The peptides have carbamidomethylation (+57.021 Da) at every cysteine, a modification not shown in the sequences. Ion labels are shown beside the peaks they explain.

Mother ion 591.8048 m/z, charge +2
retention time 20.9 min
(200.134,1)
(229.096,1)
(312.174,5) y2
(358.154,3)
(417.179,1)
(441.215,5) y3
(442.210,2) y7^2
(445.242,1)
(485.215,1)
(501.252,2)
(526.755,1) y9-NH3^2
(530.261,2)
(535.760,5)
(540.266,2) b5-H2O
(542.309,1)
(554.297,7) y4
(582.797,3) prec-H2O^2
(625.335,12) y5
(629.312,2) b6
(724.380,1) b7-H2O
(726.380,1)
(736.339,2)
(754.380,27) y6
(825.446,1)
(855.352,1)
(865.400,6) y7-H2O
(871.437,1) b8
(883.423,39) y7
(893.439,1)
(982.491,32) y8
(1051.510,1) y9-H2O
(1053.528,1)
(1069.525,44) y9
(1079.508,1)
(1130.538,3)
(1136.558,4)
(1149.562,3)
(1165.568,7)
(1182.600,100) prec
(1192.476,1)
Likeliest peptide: ISVEEALEHR - very strong, 99%
Mods: none; Elemental formula: C50H83N15O18; Calculated mass: 1181.6041 Da; Precursor error: -7.6 ppm; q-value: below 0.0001; Order taken from the database: H9-R10

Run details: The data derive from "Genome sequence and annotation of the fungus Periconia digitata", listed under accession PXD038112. Organism: Periconia digitata. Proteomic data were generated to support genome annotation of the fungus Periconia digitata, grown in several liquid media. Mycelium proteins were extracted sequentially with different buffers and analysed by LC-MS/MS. Sample conditions: strain: Y3 (CNCM I-4278); material: mycelium. The protease here was trypsin. MS used: timsTOF Pro.